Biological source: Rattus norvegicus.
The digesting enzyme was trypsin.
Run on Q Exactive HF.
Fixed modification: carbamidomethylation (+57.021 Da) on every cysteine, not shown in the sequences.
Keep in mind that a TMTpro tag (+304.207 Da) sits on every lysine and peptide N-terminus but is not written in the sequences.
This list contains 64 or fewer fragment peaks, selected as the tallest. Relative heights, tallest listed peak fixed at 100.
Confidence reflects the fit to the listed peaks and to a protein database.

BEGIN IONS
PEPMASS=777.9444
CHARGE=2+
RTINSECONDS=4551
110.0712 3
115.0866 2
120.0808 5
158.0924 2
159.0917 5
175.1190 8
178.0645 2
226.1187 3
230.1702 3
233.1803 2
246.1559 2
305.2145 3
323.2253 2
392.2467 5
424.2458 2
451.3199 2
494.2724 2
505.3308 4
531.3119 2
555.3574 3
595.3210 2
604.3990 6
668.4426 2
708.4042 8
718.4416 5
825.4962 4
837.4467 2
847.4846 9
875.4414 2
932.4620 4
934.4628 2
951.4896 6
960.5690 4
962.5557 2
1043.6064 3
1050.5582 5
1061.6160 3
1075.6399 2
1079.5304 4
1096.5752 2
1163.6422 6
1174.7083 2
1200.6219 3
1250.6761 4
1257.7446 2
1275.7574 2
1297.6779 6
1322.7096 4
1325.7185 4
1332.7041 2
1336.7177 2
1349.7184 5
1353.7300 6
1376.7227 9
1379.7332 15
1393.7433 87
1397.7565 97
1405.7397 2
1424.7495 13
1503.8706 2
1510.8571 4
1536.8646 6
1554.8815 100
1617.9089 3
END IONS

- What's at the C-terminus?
  It is arginine (R).

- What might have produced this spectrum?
    SLVNELTFTAR (prob. 0.99)

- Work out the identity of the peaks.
  imm(F) (120.0808), y1-NH3 (158.0924), y1 (175.1190), y2 (246.1559), whole tag (305.2145), b1 (392.2467), y4 (494.2724), b2 (505.3308), y5 (595.3210), b3 (604.3990), y6 (708.4042), b4 (718.4416), y7 (837.4467), b5 (847.4846), y8-NH3 (934.4628), y8 (951.4896), b6 (960.5690), b7-H2O (1043.6064), y9 (1050.5582), b7 (1061.6160), y10 (1163.6422), precursor (1554.8815)

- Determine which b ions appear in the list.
  b1, b2, b3, b4, b5, b6 and b7.